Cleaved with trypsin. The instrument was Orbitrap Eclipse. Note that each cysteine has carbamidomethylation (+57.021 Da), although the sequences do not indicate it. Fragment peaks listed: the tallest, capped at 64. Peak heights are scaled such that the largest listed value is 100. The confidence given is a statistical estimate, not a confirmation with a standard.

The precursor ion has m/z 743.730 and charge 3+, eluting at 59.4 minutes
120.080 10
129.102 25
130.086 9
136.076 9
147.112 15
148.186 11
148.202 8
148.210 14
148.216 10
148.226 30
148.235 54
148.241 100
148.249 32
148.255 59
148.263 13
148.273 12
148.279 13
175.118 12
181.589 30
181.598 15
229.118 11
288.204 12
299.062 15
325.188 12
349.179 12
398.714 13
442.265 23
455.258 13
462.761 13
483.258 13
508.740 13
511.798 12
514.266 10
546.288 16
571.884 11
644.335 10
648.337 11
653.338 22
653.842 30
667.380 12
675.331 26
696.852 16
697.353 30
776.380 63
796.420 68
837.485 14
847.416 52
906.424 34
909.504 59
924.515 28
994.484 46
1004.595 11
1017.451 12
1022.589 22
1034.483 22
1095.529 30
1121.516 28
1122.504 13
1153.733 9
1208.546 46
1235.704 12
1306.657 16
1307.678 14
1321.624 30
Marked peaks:
mz,ion
175.118,y1
288.204,y2
546.288,y4
675.331,y5
776.380,y6
847.416,y7
994.484,y8
1095.529,y9
653.338,y11++
696.852,y12++
442.265,b4
667.380,b6
837.485,b8
924.515,b9
462.761,b9++
1235.704,b12
644.335,y11-H2O++
325.188,b6-H2O++
483.258,internal-PQVAS
120.080,immonium F
653.842,y11++ M+1
Best candidate: AEKLPQVASPLTFATEEEIR (firm)
Modifications: none
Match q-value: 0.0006
Measured neutral mass: 2228.168 Da
Residues the ladder does not order: A1-L4, P5-Q6, V7-A8, P10-L11